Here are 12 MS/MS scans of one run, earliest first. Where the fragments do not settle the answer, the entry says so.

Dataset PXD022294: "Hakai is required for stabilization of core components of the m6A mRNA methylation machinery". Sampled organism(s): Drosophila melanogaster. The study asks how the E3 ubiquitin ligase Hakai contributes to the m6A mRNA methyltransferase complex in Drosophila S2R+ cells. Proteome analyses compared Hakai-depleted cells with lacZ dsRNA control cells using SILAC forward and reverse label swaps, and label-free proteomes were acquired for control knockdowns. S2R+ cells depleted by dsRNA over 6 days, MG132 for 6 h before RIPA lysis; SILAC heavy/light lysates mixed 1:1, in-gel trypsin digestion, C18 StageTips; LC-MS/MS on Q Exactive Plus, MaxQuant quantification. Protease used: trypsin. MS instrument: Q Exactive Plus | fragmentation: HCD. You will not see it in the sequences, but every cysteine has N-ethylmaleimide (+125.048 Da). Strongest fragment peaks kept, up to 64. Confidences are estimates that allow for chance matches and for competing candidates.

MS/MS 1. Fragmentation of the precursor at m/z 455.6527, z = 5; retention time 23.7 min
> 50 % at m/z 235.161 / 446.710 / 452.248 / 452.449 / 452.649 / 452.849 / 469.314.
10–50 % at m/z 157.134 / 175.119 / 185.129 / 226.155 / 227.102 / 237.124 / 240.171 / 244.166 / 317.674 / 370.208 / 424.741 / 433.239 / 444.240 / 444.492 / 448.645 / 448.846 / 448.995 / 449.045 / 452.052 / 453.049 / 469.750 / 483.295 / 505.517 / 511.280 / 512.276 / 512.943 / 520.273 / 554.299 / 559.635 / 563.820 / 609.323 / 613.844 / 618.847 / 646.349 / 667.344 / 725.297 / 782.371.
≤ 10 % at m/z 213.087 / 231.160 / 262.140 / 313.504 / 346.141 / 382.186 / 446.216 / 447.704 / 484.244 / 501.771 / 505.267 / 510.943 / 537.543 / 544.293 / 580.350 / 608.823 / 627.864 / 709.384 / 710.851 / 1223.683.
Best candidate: KKPEEKPIKEEPNEEPKPK (85%)
Precursor error: +0.2 ppm
Backbone bonds with an ion: 6 of 18
Measured neutral mass: 2273.227 Da
Residues whose order the peaks leave open: K1-E4, E5-K6, P7-E11, P12-E14, P16-K17, P18-K19
Assigned peaks: 226.155 -> y2-H2O | 235.161 -> y4²⁺ | 240.171 -> b2-NH3 | 244.166 -> y2 | 313.504 -> y8³⁺ | 452.052 -> precursor-H2O⁵⁺ | 452.248 -> precursor-NH3⁵⁺ | 452.449 -> precursor-NH3⁵⁺ iso1 | 452.649 -> precursor-NH3⁵⁺ iso2 | 452.849 -> precursor-NH3⁵⁺ iso3 | 469.314 -> y4 | 469.750 -> y8²⁺ | 483.295 -> b4 | 484.244 -> internal KPEE | 512.276 -> y13³⁺ | 559.635 -> b14³⁺ | 580.350 -> y5-H2O | 709.384 -> y6-H2O

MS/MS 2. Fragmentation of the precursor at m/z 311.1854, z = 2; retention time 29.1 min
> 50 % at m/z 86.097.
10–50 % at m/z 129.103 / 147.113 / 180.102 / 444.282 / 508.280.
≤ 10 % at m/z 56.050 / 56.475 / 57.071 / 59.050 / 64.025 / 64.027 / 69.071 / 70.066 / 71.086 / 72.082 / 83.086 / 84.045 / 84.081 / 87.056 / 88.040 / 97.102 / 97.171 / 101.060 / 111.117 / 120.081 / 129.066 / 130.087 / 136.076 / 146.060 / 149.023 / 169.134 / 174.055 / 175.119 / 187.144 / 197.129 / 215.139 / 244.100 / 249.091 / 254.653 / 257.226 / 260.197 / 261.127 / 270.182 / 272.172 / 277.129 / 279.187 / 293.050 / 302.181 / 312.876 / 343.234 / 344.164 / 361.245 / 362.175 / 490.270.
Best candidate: no reliable match
Measured neutral mass: 620.356 Da

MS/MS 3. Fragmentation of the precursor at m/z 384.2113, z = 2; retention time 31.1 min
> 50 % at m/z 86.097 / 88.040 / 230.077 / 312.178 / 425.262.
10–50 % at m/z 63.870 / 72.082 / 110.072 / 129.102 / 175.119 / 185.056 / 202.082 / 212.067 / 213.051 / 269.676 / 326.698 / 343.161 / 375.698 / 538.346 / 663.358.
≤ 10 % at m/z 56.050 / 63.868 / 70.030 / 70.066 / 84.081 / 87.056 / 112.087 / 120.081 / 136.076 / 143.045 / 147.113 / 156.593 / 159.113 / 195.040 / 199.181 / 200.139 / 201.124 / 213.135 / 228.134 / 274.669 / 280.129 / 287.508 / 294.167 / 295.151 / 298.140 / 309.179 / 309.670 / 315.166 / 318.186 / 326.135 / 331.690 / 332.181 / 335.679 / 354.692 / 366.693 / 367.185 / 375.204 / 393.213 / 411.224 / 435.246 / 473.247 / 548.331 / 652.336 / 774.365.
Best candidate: not identified
Measured neutral mass: 766.408 Da

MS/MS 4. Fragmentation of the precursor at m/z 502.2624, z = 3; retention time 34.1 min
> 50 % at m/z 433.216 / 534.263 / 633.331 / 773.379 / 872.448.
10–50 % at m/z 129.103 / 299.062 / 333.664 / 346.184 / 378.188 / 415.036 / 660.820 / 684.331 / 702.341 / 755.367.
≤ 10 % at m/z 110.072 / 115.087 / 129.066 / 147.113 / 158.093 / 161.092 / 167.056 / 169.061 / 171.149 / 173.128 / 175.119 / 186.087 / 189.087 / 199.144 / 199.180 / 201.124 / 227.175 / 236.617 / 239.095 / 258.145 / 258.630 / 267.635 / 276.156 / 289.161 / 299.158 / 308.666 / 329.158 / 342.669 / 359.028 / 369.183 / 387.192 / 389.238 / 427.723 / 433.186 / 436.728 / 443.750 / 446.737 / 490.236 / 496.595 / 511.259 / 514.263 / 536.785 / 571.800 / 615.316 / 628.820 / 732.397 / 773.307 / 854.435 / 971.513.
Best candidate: no confident match
Measured neutral mass: 1503.765 Da

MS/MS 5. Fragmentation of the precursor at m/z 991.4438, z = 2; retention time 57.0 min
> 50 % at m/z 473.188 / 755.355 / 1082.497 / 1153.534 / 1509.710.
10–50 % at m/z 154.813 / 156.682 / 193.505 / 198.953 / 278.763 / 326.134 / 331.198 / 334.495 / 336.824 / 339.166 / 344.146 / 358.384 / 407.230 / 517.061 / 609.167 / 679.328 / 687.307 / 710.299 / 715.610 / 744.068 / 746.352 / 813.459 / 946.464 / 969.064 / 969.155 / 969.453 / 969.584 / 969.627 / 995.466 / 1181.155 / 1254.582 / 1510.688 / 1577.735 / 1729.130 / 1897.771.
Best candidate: unknown
Measured neutral mass: 1980.873 Da

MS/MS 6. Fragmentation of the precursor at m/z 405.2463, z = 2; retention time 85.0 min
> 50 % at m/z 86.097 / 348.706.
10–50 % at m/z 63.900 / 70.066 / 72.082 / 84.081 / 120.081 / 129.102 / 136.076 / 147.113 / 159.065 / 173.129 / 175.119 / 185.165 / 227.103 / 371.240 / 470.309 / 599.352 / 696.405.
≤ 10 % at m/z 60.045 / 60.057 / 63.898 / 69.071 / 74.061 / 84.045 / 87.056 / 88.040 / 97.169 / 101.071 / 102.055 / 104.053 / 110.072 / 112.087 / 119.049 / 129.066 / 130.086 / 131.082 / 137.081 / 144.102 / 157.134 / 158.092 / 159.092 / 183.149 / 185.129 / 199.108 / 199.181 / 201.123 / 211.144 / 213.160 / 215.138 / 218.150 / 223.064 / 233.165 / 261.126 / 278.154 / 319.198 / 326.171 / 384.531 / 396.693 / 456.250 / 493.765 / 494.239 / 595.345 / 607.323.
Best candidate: IPEVPVR (80%)
Measured neutral mass: 808.478 Da
Assigned peaks: 70.066 -> imm(P) | 72.082 -> imm(V) | 84.045 -> imm(E-H2O) | 86.097 -> imm(L/I) | 102.055 -> imm(E) | 112.087 -> imm(R-NH3) | 158.092 -> y1-NH3 | 175.119 -> y1 | 183.149 -> a2 | 199.108 -> internal PE-CO | 211.144 -> b2 | 227.103 -> internal PE | 326.171 -> internal PEV | 348.706 -> y6²⁺ | 371.240 -> y3 | 470.309 -> y4 | 599.352 -> y5 | 696.405 -> y6

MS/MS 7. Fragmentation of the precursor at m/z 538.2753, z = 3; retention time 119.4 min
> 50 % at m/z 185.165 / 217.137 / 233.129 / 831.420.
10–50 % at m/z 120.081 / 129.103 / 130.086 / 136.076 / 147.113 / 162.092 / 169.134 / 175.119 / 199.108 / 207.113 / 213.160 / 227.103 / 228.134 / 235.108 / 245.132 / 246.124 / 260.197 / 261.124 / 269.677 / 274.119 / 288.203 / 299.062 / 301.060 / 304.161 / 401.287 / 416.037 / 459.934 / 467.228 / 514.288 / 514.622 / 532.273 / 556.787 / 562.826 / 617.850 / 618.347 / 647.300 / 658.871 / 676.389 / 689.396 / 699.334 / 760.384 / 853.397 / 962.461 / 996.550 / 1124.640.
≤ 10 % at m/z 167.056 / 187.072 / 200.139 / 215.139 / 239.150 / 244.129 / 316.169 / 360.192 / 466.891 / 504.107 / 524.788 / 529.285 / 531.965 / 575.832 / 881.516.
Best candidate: no peptide assigned
Measured neutral mass: 1611.804 Da

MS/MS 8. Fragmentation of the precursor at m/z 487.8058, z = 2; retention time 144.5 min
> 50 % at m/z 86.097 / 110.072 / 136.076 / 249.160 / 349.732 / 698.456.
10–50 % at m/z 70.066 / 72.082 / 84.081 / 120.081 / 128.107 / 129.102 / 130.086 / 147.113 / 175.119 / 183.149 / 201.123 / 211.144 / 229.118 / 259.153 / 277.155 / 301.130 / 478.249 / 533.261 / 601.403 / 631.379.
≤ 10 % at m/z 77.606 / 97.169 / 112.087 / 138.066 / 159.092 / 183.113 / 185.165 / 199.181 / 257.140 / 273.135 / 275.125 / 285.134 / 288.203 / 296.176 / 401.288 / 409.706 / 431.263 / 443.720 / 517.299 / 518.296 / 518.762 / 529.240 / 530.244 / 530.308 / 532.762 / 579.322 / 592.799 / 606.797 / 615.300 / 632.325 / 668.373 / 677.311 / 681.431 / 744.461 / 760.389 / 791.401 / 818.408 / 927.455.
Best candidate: IYPISIIR (90%)
Precursor error: +1.0 ppm
Backbone bonds with an ion: 6 of 7
From protein: long-chain-fatty-acid--CoA ligase (Fatp1, E1JHE4)
Protein positions: 517-524
Measured neutral mass: 973.597 Da
Residues whose order the peaks leave open: I4-S5
Assigned peaks: 70.066 -> imm(P) | 86.097 -> imm(L/I) | 112.087 -> imm(R-NH3) | 136.076 -> imm(Y) | 175.119 -> y1 | 183.113 -> internal IS-H2O | 183.149 -> internal PI-CO | 201.123 -> internal IS | 211.144 -> internal PI | 249.160 -> a2 | 277.155 -> b2 | 288.203 -> y2 | 349.732 -> y6²⁺ | 401.288 -> y3 | 431.263 -> y7²⁺ | 601.403 -> y5 | 681.431 -> y6-NH3 | 698.456 -> y6

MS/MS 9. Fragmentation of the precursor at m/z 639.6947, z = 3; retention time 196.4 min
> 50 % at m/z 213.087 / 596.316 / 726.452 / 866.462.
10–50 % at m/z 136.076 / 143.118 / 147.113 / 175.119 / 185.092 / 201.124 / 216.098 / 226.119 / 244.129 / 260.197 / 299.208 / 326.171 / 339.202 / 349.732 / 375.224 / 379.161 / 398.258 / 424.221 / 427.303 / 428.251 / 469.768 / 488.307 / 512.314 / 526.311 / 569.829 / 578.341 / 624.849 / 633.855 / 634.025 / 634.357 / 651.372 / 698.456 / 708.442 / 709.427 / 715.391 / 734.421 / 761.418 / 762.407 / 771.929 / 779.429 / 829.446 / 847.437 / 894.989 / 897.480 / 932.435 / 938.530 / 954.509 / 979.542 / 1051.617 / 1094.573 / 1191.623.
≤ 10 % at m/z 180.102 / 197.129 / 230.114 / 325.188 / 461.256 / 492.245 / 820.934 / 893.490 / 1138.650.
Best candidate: no peptide assigned
Measured neutral mass: 1916.062 Da

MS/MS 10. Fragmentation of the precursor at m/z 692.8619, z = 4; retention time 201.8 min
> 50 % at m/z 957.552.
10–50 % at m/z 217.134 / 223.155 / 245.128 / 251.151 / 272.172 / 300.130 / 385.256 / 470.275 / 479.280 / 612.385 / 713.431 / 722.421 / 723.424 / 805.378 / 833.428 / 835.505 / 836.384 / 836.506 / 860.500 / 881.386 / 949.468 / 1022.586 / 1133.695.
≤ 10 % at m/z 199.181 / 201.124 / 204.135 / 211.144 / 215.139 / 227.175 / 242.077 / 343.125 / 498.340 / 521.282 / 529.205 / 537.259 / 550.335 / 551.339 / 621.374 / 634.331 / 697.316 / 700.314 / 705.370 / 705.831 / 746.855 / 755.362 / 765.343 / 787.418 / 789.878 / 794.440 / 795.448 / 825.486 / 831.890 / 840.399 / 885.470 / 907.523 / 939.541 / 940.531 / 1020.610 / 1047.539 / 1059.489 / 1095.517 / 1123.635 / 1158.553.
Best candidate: no peptide assigned
Measured neutral mass: 2767.418 Da

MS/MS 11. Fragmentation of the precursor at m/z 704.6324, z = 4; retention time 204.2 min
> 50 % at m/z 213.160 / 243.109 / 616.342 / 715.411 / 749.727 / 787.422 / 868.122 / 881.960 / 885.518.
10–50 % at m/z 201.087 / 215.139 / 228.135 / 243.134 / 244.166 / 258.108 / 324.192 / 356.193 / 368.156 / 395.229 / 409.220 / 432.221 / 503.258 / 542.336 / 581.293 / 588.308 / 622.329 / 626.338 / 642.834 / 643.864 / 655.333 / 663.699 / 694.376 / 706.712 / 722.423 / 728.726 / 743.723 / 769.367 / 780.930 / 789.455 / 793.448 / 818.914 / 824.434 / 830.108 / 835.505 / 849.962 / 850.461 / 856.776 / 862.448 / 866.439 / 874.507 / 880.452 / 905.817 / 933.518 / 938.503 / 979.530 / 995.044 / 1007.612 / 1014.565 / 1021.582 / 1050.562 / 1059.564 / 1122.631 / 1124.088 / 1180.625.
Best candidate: unknown
Measured neutral mass: 2814.500 Da

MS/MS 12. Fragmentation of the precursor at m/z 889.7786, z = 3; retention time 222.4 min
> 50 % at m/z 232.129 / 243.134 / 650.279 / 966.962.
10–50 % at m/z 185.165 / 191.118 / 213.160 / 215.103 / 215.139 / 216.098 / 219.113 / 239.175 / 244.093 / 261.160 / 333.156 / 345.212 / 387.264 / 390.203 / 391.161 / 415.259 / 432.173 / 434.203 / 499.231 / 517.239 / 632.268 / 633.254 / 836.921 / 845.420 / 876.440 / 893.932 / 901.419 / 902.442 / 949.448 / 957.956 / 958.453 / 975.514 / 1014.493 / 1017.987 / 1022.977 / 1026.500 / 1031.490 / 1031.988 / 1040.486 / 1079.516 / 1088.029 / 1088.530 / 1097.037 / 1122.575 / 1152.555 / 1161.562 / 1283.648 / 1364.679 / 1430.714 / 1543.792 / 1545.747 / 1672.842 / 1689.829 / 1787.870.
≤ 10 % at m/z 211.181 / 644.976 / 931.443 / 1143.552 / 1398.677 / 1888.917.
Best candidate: unidentified
Measured neutral mass: 2666.314 Da